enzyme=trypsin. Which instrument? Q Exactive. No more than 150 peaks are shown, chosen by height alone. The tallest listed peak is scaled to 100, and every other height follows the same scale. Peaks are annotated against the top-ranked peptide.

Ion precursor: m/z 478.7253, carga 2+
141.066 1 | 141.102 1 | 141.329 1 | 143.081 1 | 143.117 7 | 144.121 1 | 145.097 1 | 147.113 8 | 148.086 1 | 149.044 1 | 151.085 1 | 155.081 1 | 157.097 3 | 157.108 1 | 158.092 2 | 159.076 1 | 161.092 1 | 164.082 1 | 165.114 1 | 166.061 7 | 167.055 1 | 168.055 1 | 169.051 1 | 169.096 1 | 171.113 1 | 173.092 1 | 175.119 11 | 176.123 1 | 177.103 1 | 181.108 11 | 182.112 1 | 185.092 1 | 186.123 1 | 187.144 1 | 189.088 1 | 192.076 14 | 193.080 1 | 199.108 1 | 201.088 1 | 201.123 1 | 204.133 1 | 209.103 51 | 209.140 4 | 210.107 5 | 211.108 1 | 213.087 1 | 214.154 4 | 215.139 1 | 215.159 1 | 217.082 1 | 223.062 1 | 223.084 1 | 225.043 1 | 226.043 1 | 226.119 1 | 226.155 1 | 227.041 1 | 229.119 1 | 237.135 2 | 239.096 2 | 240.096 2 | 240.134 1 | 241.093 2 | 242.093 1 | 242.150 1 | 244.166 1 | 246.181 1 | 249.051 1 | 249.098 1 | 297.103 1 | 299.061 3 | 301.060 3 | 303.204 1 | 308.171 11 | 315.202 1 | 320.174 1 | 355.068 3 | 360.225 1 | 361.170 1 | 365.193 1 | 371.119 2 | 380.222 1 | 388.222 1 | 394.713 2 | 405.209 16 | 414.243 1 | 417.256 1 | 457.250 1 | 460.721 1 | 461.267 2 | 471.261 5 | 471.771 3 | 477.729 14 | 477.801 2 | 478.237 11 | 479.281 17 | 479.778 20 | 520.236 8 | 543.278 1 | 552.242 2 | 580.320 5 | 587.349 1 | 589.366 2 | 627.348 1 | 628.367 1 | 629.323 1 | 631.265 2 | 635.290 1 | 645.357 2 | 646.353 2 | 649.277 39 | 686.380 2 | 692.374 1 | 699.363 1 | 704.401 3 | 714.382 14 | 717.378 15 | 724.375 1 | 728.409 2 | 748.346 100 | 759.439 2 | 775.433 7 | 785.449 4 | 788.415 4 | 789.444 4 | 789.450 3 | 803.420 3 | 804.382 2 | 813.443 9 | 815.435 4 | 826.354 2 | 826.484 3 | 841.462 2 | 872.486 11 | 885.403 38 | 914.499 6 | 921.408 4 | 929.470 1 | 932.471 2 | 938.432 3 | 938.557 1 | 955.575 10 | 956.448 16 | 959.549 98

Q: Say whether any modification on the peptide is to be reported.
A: Yes, deamidation on N5.

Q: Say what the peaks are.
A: 175.12 (y(1)) | 405.21 (y(3)) | 520.24 (y(4)) | 649.28 (y(5)) | 748.35 (y(6)) | 885.40 (y(7)) | 209.10 (b(2)) | 308.17 (b(3)) | 552.24 (b(5)) | 157.11 (y(1)-H2O) | 158.09 (y(1)-NH3) | 631.27 (y(5)-H2O) | 181.11 (a(2)) | 956.45 (parent) | 189.09 (int N[+0.9840]T-CO) | 201.12 (int VE-CO) | 209.14 (int HV-CO) | 211.11 (int VE-H2O) | 217.08 (int N[+0.9840]T) | 229.12 (int VE) | 237.14 (int HV) | 176.12 (y(1) isotope) | 182.11 (a(2) isotope) | 210.11 (b(2) isotope)

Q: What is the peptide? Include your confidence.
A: AHVEN[+0.9840]TER, probability 99%

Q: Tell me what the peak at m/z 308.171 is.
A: Assignment for m/z 308.171: b(3), i.e. the first 3 residues (AHV), charge 1+.

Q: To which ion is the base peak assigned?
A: The peak at m/z 748.346 is the ion y(6), which here means the last 6 residues (VENTER), charge 1+.

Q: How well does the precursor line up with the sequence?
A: The calculated m/z comes out at 478.7252, for an error of +0.1 ppm.

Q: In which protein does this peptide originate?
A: Laminin subunit gamma-1 (LAMC1, P11047), residues 1136 to 1143.